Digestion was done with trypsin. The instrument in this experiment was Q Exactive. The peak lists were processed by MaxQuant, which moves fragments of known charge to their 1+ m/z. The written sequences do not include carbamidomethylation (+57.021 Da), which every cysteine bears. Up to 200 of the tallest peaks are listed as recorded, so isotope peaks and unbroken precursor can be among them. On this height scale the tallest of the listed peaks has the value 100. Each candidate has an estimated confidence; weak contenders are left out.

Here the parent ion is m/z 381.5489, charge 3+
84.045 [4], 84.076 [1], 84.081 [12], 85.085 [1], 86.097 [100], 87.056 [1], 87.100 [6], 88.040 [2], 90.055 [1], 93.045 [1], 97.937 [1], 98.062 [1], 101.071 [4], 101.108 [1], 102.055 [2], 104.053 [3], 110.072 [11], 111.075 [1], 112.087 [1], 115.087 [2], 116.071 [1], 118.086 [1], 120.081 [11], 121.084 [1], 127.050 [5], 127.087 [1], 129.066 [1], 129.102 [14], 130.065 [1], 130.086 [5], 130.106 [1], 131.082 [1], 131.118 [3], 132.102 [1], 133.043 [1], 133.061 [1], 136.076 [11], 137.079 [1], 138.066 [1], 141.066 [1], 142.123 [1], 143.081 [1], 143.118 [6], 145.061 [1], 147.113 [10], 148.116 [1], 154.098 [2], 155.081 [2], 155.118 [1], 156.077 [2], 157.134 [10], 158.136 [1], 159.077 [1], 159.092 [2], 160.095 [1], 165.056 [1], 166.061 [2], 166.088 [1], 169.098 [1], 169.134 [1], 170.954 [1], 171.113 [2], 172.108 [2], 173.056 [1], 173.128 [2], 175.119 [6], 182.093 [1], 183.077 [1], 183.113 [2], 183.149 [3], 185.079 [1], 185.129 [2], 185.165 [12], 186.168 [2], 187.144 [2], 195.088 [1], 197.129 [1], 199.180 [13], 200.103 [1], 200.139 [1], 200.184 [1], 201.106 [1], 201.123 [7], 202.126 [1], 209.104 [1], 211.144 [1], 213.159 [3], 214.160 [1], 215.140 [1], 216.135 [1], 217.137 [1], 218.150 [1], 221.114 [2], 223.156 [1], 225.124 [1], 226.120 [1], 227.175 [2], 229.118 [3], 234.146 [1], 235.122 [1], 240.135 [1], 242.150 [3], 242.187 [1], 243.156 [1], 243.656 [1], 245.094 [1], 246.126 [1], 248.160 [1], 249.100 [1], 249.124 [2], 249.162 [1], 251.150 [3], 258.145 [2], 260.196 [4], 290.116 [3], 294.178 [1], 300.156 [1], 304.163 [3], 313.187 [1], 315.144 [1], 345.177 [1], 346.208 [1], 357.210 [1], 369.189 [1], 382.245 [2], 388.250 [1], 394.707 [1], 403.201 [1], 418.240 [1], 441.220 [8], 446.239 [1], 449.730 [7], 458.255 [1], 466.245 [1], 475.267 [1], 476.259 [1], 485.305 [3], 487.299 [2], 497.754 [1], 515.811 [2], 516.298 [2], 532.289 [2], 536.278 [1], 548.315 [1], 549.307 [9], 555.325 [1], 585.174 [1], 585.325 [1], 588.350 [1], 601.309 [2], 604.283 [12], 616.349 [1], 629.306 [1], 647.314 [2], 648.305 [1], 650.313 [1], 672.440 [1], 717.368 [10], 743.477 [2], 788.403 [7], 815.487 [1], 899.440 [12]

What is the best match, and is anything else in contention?
LLQALYHER, 99%

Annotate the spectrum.
175.12 y1, 304.16 y2, 441.22 y3, 221.11 y3++, 604.28 y4, 717.37 y5, 788.40 y6, 394.71 y6++, 227.18 b2, 899.44 y7-NH3, 449.73 y7-H2O++, 199.18 a2, 157.13 int(AL-CO), 172.11 int(QA-CO), 185.13 int(AL), 200.10 int(QA), 242.15 int(LQ), 313.19 int(LQA), 84.05 imm(E-H2O), 86.10 imm(L/I), 101.07 imm(Q), 102.06 imm(E), 110.07 imm(H), 112.09 imm(R-NH3), 136.08 imm(Y), 87.10 imm(L/I) isotope, 111.08 imm(H) isotope, 137.08 imm(Y) isotope, 158.14 int(AL-CO) isotope, 200.18 a2 isotope, 201.11 int(QA) isotope

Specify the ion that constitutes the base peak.
The signal at m/z 86.097 is annotated imm(L/I): the immonium ion of leucine or isoleucine.

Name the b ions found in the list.
b2.

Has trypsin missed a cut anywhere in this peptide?
Zero.